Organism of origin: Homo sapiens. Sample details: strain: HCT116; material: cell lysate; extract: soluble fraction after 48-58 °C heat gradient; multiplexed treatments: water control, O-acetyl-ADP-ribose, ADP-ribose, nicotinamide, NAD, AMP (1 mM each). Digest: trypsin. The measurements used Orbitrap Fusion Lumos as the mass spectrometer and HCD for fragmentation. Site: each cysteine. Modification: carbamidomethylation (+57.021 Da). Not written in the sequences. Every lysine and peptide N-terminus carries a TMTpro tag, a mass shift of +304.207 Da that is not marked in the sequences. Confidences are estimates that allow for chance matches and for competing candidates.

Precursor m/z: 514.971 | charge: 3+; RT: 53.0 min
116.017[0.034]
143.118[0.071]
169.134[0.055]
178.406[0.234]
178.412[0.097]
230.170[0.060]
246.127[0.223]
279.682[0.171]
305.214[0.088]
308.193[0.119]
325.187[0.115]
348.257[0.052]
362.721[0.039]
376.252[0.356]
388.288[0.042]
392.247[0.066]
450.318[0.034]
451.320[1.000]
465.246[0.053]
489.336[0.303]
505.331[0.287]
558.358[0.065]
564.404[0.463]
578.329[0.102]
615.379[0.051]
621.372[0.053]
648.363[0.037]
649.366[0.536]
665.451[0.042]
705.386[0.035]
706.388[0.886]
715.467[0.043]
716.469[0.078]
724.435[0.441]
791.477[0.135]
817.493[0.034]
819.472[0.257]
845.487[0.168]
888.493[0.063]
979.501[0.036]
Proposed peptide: CLALGCIK (likely, 65%); alternatively CLAGLCIK (long shot, 30%)
Two adjacent residues could be the other way round.
Precursor neutral mass: 1541.891 Da
Identified fragments (best match):
tag ion 305.214
y3^2 362.721
y1 451.320
b1 465.246
y2 564.404
b2 578.329
a3 621.372
b3 649.366
y3 724.435
a5 791.477
b5 819.472
b6 979.501